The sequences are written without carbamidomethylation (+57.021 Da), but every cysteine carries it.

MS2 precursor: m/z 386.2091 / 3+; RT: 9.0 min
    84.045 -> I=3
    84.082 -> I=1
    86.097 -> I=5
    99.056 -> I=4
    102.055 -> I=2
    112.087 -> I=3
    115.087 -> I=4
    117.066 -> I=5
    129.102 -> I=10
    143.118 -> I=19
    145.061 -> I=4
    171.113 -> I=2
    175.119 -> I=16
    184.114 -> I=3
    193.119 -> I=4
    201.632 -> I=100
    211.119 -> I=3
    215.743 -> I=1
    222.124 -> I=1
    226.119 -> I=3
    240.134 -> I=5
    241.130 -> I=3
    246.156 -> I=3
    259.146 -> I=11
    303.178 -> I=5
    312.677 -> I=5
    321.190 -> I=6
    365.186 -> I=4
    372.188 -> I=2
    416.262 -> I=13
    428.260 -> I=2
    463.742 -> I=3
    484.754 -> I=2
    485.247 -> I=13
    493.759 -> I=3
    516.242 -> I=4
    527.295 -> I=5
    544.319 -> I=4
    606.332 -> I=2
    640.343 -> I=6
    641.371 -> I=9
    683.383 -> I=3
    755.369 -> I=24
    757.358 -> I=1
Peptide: GITRPDDARR
Assignment confidence: favoured
Runners-up: none found
Measured neutral mass: 1155.605 Da
Peak assignments: 86.097: imm. L/I; 112.087: imm. R-NH3; 143.118: a2+; 171.113: b2+; 175.119: y1+; 193.119: y3-NH3++; 201.632: y3++; 259.146: y4++; 365.186: y6++; 428.260: b4+; 484.754: y8-H2O++; 485.247: y8-NH3++; 493.759: y8++; 640.343: b6+; 755.369: b7+

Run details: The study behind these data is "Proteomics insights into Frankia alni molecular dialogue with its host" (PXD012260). Taxon: Frankia alni ACN14a. Conditions of this sample: strain: ACN14a. Digestion: trypsin. Source instrument: Q Exactive.